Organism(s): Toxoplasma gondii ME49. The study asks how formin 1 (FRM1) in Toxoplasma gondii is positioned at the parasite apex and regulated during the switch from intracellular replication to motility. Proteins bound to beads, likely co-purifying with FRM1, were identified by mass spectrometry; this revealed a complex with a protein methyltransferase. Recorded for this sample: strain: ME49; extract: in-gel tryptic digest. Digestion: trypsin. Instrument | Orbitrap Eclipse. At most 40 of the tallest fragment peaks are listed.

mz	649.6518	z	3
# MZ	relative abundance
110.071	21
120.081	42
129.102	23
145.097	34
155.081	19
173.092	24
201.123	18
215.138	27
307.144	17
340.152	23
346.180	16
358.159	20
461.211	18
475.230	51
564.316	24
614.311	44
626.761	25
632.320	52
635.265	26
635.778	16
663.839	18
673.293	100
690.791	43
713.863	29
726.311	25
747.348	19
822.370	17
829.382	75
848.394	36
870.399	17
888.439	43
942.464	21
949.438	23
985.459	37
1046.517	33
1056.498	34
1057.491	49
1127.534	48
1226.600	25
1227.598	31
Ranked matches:
- ATSGGFTVVAAHTDSPC(cam)LR: almost certain, 99%
Chemical formula: C82H131N25O28S | Monoisotopic mass: 1945.9316 Da | Share of listed intensity explained: 39% | Bond coverage: 9 of 18 | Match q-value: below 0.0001 | From protein: aspartyl aminopeptidase (TGME49_297970, A0A125YW18) | Species: Toxoplasma gondii | Order taken from the database: A1-T2, S3-F6, T7-V8, S15-R19
Peak assignments:
632.320 y_5
1127.534 y_10
614.311 y_5-H2O
120.081 imm. F
985.459 y_8
848.394 y_7
1056.498 y_9
145.097 a_2
1227.598 y_11 isotope
713.863 y_13²⁺
1226.600 y_11
173.092 b_2
110.071 imm. H
155.081 b_2-H2O
747.348 y_6
Another precursor seems to contribute: EIDIGVPDDNGR (2+), giving b_3 358.159, y_4 461.211, y_6 673.293, y_8 829.382, y_9 942.464, y_10 1057.491